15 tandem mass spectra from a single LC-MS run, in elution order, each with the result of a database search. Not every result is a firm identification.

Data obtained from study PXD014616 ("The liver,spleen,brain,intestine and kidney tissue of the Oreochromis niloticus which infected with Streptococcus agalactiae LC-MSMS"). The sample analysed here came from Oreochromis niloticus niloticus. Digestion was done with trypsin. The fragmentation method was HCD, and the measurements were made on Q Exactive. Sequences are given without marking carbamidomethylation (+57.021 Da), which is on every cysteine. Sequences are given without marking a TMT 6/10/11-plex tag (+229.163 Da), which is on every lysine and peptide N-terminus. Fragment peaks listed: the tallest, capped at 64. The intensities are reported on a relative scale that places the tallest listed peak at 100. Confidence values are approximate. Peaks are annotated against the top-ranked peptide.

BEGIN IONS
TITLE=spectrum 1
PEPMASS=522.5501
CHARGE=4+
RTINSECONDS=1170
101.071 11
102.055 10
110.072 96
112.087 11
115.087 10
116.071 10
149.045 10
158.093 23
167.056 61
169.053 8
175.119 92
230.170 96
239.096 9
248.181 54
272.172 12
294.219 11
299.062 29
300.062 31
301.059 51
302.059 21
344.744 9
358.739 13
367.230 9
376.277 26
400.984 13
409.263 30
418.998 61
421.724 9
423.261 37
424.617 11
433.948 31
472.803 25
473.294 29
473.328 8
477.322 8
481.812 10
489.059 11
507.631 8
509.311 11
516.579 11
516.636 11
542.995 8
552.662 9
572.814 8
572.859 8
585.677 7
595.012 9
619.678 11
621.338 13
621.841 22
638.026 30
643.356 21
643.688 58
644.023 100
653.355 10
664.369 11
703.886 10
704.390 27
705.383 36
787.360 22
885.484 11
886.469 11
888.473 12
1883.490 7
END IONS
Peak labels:
y1	175.119
y6	787.360
y7++	572.814
y8++	621.338
b1++	294.219
b2++	358.739
b3++	423.261
b5+++	433.948
b7+++	509.311
b9+++	595.012
b10+++	638.026
y1-NH3	158.093
immonium Q	101.071
immonium E	102.055
immonium R-NH3	112.087
whole tag	230.170
y8++ M+1	621.841
Interpretation: KEEPKPEEQER at M+1 (99%)
Modifications: only the fixed ones
Chemical formula: C82[13C]12H155N20[15N]3O29
Backbone bonds with an ion: 8 of 10
Residues the ladder does not order: P6-E7, E8-Q9

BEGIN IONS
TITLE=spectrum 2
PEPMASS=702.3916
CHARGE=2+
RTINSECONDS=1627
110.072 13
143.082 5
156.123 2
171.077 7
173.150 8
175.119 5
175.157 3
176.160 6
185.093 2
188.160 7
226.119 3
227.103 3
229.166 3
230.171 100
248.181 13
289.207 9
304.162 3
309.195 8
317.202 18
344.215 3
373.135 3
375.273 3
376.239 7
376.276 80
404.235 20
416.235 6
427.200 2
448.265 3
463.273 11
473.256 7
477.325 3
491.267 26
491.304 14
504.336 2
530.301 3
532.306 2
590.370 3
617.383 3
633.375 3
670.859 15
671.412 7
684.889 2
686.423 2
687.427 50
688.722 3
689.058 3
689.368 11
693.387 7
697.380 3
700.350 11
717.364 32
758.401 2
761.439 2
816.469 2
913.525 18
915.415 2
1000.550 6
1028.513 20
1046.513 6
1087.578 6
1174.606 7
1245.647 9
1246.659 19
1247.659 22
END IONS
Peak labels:
y1	376.276
y2	491.304
y3	590.370
y4	687.427
y4++	344.215
y5	816.469
y6	913.525
y7	1000.550
y8	1087.578
b1	317.202
b2	404.235
b3	491.267
b5	717.364
b8	1028.513
y6-H2O++	448.265
b3-H2O	473.256
a1	289.207
a2	376.239
a3	463.273
a5	689.368
precursor-H2O++	693.387
int(SP)	185.093
int(PE)	227.103
whole tag	230.171
Interpretation: SSSPEPVDK (99%)
Modifications: only the fixed ones
Chemical formula: C55[13C]8H104N12[15N]2O21
Backbone bonds with an ion: 8 of 8
Residues the ladder does not order: none

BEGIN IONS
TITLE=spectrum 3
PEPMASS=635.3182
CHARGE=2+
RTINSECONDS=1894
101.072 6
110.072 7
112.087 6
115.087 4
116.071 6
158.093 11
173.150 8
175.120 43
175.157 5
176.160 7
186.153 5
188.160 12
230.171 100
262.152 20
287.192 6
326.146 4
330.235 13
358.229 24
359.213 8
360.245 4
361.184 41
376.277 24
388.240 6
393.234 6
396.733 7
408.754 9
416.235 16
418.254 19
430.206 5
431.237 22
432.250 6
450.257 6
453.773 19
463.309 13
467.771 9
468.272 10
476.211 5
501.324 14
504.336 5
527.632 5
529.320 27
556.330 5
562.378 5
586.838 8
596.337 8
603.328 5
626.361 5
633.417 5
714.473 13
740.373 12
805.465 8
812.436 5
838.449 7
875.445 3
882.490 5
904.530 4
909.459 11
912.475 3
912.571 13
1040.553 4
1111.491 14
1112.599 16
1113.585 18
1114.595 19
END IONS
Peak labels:
y1	175.120
y3	361.184
y4	476.211
b1	393.234
b2	450.257
b7	909.459
y1-NH3	158.093
b2-H2O	432.250
immonium R-NH3	112.087
whole tag	230.171
Interpretation: YGIGSSN[Deamidated]GER (99%)
Modifications: deamidation on N7
Chemical formula: C50[13C]4H85N14[15N]O20
Backbone bonds with an ion: 5 of 9
Residues the ladder does not order: I3-S6, G8-E9

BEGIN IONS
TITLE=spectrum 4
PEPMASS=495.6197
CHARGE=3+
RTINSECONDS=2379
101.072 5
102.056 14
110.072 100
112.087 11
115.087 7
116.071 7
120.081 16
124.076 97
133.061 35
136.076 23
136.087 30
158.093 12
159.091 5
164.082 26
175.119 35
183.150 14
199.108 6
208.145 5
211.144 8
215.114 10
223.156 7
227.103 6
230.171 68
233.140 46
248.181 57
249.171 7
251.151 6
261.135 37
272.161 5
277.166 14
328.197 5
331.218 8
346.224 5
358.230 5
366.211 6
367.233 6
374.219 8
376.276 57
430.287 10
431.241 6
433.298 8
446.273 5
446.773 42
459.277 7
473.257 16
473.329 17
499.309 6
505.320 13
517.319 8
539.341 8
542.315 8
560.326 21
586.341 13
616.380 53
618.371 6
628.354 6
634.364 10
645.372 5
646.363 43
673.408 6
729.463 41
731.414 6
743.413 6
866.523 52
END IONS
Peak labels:
y1	376.276
y2	505.320
y3	634.364
y4	731.414
y4++	366.211
b1	358.230
b2	473.257
b3	586.341
immonium Q	101.072
immonium E	102.056
whole tag	230.171
Interpretation: QDLPAPEEK (90%)
Modifications: only the fixed ones
Chemical formula: C60[13C]8H111N13[15N]2O21
Backbone bonds with an ion: 7 of 8
Residues the ladder does not order: P4-A5

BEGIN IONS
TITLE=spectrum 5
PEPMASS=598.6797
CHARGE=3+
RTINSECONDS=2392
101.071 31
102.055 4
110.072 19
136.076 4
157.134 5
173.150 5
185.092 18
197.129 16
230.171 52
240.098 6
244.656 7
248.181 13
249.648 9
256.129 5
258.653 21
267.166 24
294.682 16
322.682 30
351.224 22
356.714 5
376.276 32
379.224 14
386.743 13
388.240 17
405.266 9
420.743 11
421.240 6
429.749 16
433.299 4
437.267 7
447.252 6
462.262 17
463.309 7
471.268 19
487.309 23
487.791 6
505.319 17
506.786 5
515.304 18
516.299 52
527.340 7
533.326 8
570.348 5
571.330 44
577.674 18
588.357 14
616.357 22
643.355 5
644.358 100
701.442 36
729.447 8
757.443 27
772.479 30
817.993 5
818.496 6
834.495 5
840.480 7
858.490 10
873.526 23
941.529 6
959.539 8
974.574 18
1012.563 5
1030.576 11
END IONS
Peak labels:
y1	376.276
y2	505.319
b2	388.240
b3	516.299
b4	644.358
b5	757.443
b6	858.490
y2-H2O	487.309
y3-CH4SO	588.357
y4-CH4SO	701.442
y5-CH4SO	772.479
b6-H2O	840.480
a5	729.447
immonium Q	101.071
immonium E	102.055
whole tag	230.171
Interpretation: GTQQLTPAIM[Oxidation]EK at M+3 (80%); or GTQQLTP[Oxidation]AIMEK at M+3 (20%)

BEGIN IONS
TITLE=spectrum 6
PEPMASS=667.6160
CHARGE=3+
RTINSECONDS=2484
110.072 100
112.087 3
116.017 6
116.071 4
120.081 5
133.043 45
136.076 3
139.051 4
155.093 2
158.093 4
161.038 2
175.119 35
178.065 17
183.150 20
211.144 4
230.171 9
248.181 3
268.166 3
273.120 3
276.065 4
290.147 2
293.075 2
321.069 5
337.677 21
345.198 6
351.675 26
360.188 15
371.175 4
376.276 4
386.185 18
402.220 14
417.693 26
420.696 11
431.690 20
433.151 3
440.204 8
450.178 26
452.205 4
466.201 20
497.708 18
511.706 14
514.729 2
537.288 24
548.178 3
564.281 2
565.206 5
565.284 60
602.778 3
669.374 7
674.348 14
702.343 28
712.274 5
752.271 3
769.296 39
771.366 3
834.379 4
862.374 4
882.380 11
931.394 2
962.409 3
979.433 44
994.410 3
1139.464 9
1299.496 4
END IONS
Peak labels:
y1	175.119
y2	290.147
y3	450.178
y4	565.206
y5	712.274
y6	769.296
y7	882.380
y8	979.433
y9	1139.464
y10	1299.496
b1	345.198
b2	402.220
b3	565.284
b4	702.343
b4++	351.675
b5	862.374
b5++	431.690
b6++	511.706
y1-NH3	158.093
y2-NH3	273.120
y3-NH3	433.151
y4-NH3	548.178
y6-NH3	752.271
y8-NH3	962.409
a3	537.288
a4	674.348
a5	834.379
int(PI-CO)	183.150
int(PI)	211.144
int(PIG)	268.166
int(DC)	276.065
int(CC-CO)	293.075
int(CC)	321.069
int(CPI)	371.175
immonium H	110.072
immonium R-NH3	112.087
immonium F	120.081
immonium C(cam)	133.043
immonium Y	136.076
whole tag	230.171
Interpretation: DGYHCCPIGFDCDR (99%)
Modifications: only the fixed ones
Chemical formula: C80[13C]4H122N23[15N]O27S3
Backbone bonds with an ion: 13 of 13
Residues the ladder does not order: none

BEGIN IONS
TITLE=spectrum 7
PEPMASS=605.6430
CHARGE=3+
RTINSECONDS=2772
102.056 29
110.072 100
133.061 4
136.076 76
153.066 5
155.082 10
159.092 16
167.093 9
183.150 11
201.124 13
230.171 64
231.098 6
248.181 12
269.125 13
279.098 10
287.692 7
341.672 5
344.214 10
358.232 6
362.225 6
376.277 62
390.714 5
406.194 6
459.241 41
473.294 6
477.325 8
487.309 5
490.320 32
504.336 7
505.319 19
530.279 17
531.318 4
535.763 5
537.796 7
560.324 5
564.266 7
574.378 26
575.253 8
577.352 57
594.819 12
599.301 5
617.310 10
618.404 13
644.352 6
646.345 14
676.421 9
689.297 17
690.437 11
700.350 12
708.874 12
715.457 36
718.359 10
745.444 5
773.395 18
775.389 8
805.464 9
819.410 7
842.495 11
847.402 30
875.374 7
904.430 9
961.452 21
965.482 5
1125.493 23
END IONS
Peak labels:
y1	376.277
y2	490.320
y3	577.352
y4	690.437
y5	805.464
b1	344.214
b2	459.241
b3	530.279
b4	617.310
b5	718.359
b6	847.402
b8	1125.493
y2-NH3	473.294
y3-NH3	560.324
b4-H2O	599.301
b5-H2O	700.350
a6	819.410
immonium E	102.056
immonium Y	136.076
whole tag	230.171
Interpretation: NN[Deamidated]ASTEYDLSNK (95%); or N[Deamidated]NASTEYDLSNK (5%)
Modifications: deamidation on N2
Chemical formula: C71[13C]8H125N17[15N]2O29
Backbone bonds with an ion: 11 of 11
Residues the ladder does not order: none

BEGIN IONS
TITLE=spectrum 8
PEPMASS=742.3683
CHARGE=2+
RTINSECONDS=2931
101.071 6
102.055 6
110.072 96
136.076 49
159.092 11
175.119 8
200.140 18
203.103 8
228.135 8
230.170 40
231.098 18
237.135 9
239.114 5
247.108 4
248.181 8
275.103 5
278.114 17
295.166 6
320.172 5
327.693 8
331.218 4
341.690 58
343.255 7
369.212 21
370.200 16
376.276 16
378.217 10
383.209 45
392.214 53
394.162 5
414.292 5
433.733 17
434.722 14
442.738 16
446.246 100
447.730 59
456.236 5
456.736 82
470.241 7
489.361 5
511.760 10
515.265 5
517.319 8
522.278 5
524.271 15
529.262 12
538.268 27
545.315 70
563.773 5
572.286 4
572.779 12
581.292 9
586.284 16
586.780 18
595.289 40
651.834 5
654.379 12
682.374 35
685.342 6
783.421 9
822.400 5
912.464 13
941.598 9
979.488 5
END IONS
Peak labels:
y2	295.166
b1	331.218
b2	446.246
b3	545.315
b4	682.374
b5	783.421
b5++	392.214
b6	912.464
b6++	456.736
b7++	538.268
b8++	595.289
b9++	651.834
b5-H2O++	383.209
b6-H2O++	447.730
b7-H2O++	529.262
b8-H2O++	586.284
b8-NH3++	586.780
a3	517.319
a4	654.379
int(NL-CO)	200.140
int(TE-CO)	203.103
int(NL)	228.135
int(TE)	231.098
int(VH)	237.135
int(HT)	239.114
int(YN)	278.114
int(TEY)	394.162
immonium E	102.055
immonium H	110.072
immonium Y	136.076
whole tag	230.170
Interpretation: TDVHTEYNLY (99%)
Modifications: only the fixed ones
Chemical formula: C64[13C]4H99N14[15N]O22
Backbone bonds with an ion: 9 of 9
Residues the ladder does not order: none

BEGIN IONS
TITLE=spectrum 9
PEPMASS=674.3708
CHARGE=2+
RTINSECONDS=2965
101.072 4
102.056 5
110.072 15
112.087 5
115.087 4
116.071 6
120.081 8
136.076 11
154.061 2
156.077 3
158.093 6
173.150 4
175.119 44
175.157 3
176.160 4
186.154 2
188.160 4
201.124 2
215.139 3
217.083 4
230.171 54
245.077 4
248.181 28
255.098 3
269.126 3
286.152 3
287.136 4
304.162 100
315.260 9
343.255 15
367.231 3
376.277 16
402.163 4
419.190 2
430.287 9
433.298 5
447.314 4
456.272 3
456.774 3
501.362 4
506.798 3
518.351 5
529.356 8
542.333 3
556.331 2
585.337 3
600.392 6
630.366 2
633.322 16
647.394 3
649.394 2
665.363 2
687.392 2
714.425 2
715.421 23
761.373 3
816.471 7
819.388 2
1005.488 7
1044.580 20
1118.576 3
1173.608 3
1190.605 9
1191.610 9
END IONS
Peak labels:
y1	175.119
y2	304.162
y3	419.190
y5	633.322
y7	819.388
y9	1005.488
b1	343.255
b2	430.287
b3	529.356
b4	600.392
b5	715.421
b6	816.471
b8	1044.580
y1-NH3	158.093
y2-H2O	286.152
y2-NH3	287.136
y3-NH3	402.163
a1	315.260
a3	501.362
precursor-H2O++	665.363
int(TI)	215.139
int(DT)	217.083
int(DE)	245.077
immonium E	102.056
immonium R-NH3	112.087
whole tag	230.171
Interpretation: LSVADTIDER (99%)
Modifications: only the fixed ones
Chemical formula: C54[13C]4H99N14[15N]O21
Backbone bonds with an ion: 9 of 9
Residues the ladder does not order: none

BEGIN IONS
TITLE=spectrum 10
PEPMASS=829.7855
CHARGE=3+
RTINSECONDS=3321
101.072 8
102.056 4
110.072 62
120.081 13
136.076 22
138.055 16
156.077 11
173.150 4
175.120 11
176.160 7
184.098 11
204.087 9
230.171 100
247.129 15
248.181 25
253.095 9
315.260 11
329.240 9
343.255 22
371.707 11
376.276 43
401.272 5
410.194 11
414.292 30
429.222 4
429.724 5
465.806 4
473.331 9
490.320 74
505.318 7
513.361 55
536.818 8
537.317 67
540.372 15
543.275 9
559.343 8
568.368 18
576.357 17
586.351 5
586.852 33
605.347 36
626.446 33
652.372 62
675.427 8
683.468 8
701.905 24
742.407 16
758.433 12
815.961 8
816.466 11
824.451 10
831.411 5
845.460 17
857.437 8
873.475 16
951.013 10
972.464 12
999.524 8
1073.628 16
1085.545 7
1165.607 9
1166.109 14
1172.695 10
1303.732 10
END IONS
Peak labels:
y1	376.276
y2	490.320
y3	605.347
y4	742.407
y4++	371.707
y5	857.437
y5++	429.222
y6	972.464
y7	1085.545
y7++	543.275
b5	1073.628
b5++	537.317
b6	1172.695
b6++	586.852
b7	1303.732
b7++	652.372
b8++	701.905
b10++	815.961
b11++	873.475
b13++	999.524
int(DH)	253.095
immonium E	102.056
immonium H	110.072
whole tag	230.171
b10++ M+1	816.466
Interpretation: KIEEDVMVLDDHN[Deamidated]NK (98%)
Modifications: deamidation on N13
Chemical formula: C99[13C]12H182N23[15N]3O35S
Backbone bonds with an ion: 10 of 14
Residues the ladder does not order: K1-D5

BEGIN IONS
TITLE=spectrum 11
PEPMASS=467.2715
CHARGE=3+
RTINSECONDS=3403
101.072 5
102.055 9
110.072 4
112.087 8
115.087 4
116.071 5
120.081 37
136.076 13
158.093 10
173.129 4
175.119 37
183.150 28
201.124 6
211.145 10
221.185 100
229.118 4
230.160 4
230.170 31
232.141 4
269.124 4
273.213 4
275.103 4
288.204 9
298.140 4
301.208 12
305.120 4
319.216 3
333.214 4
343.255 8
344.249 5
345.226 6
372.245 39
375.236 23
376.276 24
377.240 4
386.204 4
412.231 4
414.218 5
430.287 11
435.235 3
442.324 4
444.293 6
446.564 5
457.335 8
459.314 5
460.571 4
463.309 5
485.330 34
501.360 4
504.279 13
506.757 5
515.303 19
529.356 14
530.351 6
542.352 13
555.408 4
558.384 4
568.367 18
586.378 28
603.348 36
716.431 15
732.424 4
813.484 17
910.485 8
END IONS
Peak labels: none made
Interpretation: unassigned

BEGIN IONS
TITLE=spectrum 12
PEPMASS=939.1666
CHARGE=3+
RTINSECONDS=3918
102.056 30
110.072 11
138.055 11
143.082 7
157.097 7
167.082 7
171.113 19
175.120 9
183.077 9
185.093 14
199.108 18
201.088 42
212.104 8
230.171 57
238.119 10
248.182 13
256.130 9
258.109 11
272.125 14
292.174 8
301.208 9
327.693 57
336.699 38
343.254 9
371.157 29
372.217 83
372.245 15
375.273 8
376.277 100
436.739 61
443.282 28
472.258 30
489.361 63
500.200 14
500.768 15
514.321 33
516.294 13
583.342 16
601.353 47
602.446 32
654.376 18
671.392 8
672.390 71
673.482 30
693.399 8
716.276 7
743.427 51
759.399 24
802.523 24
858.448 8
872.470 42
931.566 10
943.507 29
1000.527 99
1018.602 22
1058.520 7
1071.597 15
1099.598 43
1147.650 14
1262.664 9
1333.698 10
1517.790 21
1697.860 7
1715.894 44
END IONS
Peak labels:
y1	376.277
y2	489.361
y3	602.446
y4	673.482
y5	802.523
y6	931.566
y7	1018.602
y8	1147.650
y9	1262.664
y10	1333.698
y12	1517.790
y12++	759.399
y14	1715.894
y14++	858.448
b1	301.208
b2	372.245
b3	443.282
b4	514.321
b5	601.353
b6	672.390
b7	743.427
b8	872.470
b9	943.507
b10	1000.527
b11	1099.598
b5-H2O	583.342
b6-H2O	654.376
a11	1071.597
int(AA)	143.082
int(GV)	157.097
int(PS-H2O)	167.082
int(PT-CO)	171.113
int(AE-H2O)	183.077
int(PS)	185.093
int(PT)	199.108
int(AE)	201.088
int(PSA-H2O)	238.119
int(PSA)	256.130
int(EAG)	258.109
int(AAE)	272.125
int(PSAD)	371.157
int(PSADE)	500.200
immonium E	102.056
whole tag	230.171
Interpretation: AAAASAAEAGVPTPSADESEEALLK at M+1 (99%)
Modifications: only the fixed ones
Chemical formula: C115[13C]8H202N28[15N]2O44
Backbone bonds with an ion: 22 of 24
Residues the ladder does not order: P12-T13, P14-S15

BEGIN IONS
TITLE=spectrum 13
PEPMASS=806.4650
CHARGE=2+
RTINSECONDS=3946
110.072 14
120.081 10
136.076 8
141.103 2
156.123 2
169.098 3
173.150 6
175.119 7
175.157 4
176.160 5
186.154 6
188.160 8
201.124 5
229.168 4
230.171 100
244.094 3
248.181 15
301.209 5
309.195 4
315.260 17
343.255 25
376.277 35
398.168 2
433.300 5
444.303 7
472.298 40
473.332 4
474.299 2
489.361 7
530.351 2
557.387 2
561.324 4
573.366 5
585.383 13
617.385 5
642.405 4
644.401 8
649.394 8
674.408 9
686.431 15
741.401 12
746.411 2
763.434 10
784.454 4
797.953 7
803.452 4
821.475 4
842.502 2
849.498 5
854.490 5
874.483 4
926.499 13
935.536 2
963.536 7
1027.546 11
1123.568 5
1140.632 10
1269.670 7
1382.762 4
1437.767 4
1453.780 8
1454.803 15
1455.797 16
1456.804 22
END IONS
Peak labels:
y1	376.277
y2	489.361
y3	649.394
y4	763.434
y5	926.499
y6	1027.546
y7	1140.632
y8	1269.670
b1	343.255
b2	472.298
b3	585.383
b4	686.431
b5	849.498
b6	963.536
b7	1123.568
y4-NH3	746.411
a1	315.260
a2	444.303
a3	557.387
a6	935.536
precursor-NH3++	797.953
immonium Y	136.076
whole tag	230.171
Interpretation: LELTYNCLK (99%)
Modifications: only the fixed ones
Chemical formula: C67[13C]8H124N14[15N]2O20S
Backbone bonds with an ion: 8 of 8
Residues the ladder does not order: none

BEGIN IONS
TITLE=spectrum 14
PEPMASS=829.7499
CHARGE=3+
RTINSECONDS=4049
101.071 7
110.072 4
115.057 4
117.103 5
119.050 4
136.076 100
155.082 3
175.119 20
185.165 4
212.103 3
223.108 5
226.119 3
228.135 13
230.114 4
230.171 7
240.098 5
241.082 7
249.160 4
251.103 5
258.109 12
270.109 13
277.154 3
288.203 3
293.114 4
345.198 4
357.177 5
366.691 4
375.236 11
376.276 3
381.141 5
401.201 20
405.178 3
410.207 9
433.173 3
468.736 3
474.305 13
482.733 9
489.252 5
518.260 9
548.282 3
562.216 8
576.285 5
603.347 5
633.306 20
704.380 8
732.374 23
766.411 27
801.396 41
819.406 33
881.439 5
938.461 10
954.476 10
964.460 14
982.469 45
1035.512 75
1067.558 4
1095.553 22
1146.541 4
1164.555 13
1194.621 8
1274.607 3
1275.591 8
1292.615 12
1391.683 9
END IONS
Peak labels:
y1	175.119
y2	288.203
y3	375.236
y4	474.305
y5	603.347
y6	766.411
y7	881.439
y8	938.461
y9	1035.512
y9++	518.260
y10	1164.555
y11	1292.615
y12	1391.683
b1	345.198
b3	489.252
b4	576.285
b5	633.306
b6	732.374
b7	819.406
b8	982.469
b9	1095.553
b10	1194.621
y10-H2O	1146.541
y11-H2O	1274.607
y11-NH3	1275.591
b7-H2O	801.396
b8-H2O	964.460
a6	704.380
a8	954.476
a9	1067.558
int(PG)	155.082
int(SY-CO)	223.108
int(VQ)	228.135
int(QE-CO)	230.114
int(QE-H2O)	240.098
int(YI-CO)	249.160
int(SY)	251.103
int(QE)	258.109
int(PGD)	270.109
int(YI)	277.154
int(YE)	293.114
int(VQE)	357.177
int(PGDY)	433.173
int(PGDYE)	562.216
immonium Q	101.071
immonium Y	136.076
whole tag	230.171
Interpretation: DGSSGVSYIVQEPGDYEVSIR at M+1 (99%)
Modifications: only the fixed ones
Chemical formula: C105[13C]4H169N26[15N]O39
Backbone bonds with an ion: 19 of 20
Residues the ladder does not order: G2-S3

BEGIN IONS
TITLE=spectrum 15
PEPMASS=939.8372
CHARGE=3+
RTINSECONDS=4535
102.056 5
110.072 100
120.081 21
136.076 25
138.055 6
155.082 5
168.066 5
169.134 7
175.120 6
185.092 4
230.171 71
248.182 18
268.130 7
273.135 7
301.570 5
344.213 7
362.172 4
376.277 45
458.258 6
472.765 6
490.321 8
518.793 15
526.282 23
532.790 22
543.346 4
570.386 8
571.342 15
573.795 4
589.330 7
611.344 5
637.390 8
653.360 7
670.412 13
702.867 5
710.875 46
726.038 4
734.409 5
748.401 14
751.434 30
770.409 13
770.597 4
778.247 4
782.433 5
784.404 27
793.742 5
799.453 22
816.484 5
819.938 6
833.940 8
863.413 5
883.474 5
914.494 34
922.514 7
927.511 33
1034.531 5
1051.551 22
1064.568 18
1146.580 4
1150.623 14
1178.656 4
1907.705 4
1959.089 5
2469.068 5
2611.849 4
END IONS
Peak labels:
y1	376.277
y2	490.321
y3	637.390
y4	751.434
y5	914.494
y6	1051.551
y6++	526.282
y7	1150.623
b1	344.213
b2	458.258
b3	571.342
b4	670.412
b5	799.453
b6	927.511
b7	1064.568
b7++	532.790
b8++	589.330
b9++	653.360
b10++	710.875
b11++	784.404
b12++	833.940
b13++	883.474
y4-NH3	734.409
y6-NH3	1034.531
b5-NH3	782.433
a3	543.346
int(DFV)	362.172
immonium E	102.056
immonium H	110.072
immonium F	120.081
immonium Y	136.076
whole tag	230.171
Interpretation: NNLVEQHIQDFVVHYNFNK at M+1 (99%)
Modifications: only the fixed ones
Chemical formula: C123[13C]8H196N32[15N]2O35
Backbone bonds with an ion: 18 of 18
Residues the ladder does not order: none